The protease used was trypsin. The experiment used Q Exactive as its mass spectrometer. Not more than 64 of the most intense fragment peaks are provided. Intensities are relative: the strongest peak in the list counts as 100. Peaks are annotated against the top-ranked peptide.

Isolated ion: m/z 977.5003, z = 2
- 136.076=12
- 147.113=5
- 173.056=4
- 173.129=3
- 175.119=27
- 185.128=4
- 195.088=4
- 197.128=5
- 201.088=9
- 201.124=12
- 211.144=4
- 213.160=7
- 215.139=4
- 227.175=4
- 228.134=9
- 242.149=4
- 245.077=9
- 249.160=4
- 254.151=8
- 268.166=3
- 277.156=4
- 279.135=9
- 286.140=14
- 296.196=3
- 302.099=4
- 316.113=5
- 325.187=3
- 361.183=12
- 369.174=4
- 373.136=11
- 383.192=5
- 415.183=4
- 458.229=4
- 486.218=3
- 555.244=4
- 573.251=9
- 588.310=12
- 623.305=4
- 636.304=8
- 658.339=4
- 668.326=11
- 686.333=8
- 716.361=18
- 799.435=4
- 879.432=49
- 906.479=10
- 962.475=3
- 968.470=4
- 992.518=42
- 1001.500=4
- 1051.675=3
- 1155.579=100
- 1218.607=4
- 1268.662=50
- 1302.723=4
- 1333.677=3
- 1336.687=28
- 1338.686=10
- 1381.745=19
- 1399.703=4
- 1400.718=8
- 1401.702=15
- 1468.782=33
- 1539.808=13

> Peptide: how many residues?
A total of 17 residues.

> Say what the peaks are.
{"136.076": "imm(Y)", "173.056": "GD internal", "173.129": "SL-CO internal", "175.119": "y1+", "201.088": "EA internal", "201.124": "SL internal", "227.175": "LL internal", "228.134": "NL internal", "245.077": "DE internal", "249.160": "LY-CO internal", "277.156": "LY internal", "286.140": "b3+", "302.099": "GDE internal", "316.113": "DEA internal", "361.183": "y3+", "373.136": "GDEA internal", "415.183": "b4+", "486.218": "b5+", "555.244": "b6-H2O+", "573.251": "b6+", "588.310": "y5+", "658.339": "a7+", "668.326": "b7-H2O+", "686.333": "b7+", "716.361": "y6+", "879.432": "y7+", "962.475": "b9+", "992.518": "y8+", "1155.579": "y9+", "1268.662": "y10+", "1381.745": "y11+", "1468.782": "y12+", "1539.808": "y13+"}

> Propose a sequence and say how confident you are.
LGDEASLLYLYQNLGER
ID confidence: 99%

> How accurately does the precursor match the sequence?
The calculated m/z equals 977.4995; accordingly, the error equals +0.9 ppm.

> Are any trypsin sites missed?
Zero.

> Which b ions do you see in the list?
b3, b4, b5, b6, b7 and b9.

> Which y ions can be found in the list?
y1, y3, y5, y6, y7, y8, y9, y10, y11, y12 and y13.